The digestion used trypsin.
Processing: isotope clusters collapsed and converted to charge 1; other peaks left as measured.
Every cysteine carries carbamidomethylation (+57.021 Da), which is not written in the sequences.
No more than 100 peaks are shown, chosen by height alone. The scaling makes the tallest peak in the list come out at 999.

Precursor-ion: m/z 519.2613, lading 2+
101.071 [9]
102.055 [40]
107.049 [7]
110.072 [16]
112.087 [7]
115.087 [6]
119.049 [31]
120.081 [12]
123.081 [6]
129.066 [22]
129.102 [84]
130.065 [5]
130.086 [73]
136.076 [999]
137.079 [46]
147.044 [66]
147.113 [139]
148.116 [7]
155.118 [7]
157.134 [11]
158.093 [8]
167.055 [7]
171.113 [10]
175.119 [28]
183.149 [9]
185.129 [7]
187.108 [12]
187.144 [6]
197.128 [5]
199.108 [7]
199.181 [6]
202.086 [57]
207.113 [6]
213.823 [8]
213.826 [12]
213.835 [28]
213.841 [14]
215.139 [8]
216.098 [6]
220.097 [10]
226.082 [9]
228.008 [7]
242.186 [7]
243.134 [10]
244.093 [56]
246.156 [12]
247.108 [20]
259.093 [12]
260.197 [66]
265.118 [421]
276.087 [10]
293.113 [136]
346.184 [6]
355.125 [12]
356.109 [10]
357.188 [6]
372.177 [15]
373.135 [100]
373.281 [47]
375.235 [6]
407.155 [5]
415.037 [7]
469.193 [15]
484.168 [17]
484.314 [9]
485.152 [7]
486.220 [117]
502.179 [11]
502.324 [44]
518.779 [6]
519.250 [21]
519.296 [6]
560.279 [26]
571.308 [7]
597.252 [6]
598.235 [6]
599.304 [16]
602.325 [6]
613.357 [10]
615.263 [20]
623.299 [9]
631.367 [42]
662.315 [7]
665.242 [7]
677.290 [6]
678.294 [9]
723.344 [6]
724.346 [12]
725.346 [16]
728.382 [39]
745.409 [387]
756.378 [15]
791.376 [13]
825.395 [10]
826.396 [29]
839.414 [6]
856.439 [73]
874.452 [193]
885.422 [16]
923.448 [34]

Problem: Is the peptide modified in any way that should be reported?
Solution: No.

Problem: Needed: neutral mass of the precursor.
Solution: (m/z − 1.00728) × 2 = 1036.508 Da.

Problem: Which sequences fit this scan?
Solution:
1. YENEELIK	99%

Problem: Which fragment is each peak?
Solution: imm E (102.06), y1-18 (129.10), y1-17 (130.09), imm Y (136.08), imm Y iso1 (137.08), y1 (147.11), y1 iso1 (148.12), internal EL-28 (215.14), internal EN-28 (216.10), internal EN-18 (226.08), y2-18 (242.19), internal EL (243.13), internal EN (244.09), internal EE (259.09), y2 (260.20), a2 (265.12), b2 (293.11), internal ENE-18 (355.13), internal EEL (372.18), internal ENE (373.14), y3 (373.28), b3 (407.16), y4-18 (484.31), internal NEEL (486.22), internal ENEE (502.18), y4 (502.32), y5-18 (613.36), y5 (631.37), b5 (665.24), y6-17 (728.38), y6 (745.41), y7-18 (856.44), y7 (874.45)